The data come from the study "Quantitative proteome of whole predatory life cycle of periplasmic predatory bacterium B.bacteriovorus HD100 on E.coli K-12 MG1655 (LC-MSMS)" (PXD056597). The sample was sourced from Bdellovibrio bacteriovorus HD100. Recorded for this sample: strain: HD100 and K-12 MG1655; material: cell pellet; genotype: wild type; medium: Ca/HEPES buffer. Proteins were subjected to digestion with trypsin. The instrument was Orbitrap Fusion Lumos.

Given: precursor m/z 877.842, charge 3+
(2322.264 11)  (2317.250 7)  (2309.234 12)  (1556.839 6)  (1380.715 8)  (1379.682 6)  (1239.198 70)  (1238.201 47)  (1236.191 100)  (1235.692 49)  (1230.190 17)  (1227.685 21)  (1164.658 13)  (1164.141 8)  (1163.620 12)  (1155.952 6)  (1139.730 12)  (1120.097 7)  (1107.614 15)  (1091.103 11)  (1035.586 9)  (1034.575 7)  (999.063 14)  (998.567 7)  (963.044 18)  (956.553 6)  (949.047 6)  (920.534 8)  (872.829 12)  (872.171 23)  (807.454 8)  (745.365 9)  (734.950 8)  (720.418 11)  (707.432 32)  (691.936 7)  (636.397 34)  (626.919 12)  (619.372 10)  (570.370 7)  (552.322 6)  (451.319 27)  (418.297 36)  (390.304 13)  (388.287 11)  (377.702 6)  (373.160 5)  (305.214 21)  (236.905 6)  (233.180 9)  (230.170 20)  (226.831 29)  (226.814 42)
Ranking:
  (+304.21)-ISNTSLNESELK(+304.21)AGQK(+304.21)	almost certain
Modifications: a TMTpro tag on the N-terminus, a TMTpro tag on K12 and a TMTpro tag on K16 | Molecular formula: C95[13C]21H198N24[15N]6O37 | Calculated monoisotopic mass: 2630.5061 Da | Share of listed intensity explained: 40% | Bonds covered: 12 of 15 | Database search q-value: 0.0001 | Protein match: Pyruvate dehydrogenase E1 component (ace, Q6MQR6) | Taxon: Bdellovibrio bacteriovorus | Neutral mass: 2630.504 Da | Order not fixed by the main ion series: S2-N3, S9-E10, G14-Q15
Ion assignments: 305.214 -> tag ion, 390.304 -> a(1), 418.297 -> b(1), 451.319 -> y(1), 570.370 -> y(5)^2+, 619.372 -> b(3), 626.919 -> y(6)^2+, 636.397 -> y(3), 707.432 -> y(4), 720.418 -> b(4), 734.950 -> y(8)^2+, 807.454 -> b(5), 872.171 -> p-17^3+, 920.534 -> b(6), 956.553 -> y(12)^2+, 963.044 -> b(12)^2+, 998.567 -> b(13)^2+, 999.063 -> b(13)^2+ iso1, 1034.575 -> b(7), 1035.586 -> b(7) iso1, 1091.103 -> b(15)^2+, 1107.614 -> y(15)^2+, 1139.730 -> y(5), 1163.620 -> b(8), 1379.682 -> b(10)